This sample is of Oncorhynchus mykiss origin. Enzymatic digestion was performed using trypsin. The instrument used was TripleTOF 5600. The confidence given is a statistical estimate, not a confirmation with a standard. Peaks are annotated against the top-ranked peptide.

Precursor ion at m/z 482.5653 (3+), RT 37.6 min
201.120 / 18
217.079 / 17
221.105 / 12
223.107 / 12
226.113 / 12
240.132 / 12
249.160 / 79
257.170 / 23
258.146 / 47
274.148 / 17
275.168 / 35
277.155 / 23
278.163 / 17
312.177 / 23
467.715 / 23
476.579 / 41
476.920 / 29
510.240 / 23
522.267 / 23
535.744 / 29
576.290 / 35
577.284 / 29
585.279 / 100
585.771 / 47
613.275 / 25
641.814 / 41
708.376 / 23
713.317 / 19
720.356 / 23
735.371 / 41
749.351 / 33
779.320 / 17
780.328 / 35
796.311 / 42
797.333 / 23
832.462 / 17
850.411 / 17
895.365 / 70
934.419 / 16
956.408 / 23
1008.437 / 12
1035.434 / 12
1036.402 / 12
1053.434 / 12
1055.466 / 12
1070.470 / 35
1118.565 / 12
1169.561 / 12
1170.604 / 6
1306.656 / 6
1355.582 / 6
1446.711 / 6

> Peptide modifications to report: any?
No, nothing to report.

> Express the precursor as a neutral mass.
1444.674 Da. Working: subtract the proton mass 1.00728 from the m/z, then multiply by 3.

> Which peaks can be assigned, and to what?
{"275.168": "y(2)", "956.408": "y(7)", "1070.470": "y(8)", "535.744": "y(8)++", "585.279": "y(9)++", "641.814": "y(10)++", "277.155": "b(2)", "258.146": "y(2)-NH3", "1053.434": "y(8)-NH3", "249.160": "a(2)"}

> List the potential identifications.
* YLVNNEHWDQK [99%]

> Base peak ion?
For m/z 585.279, the assignment is y(9)++: the last 9 residues (VNNEHWDQK), charge 2+.

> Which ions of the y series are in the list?
y2, y7, y8, y9 and y10.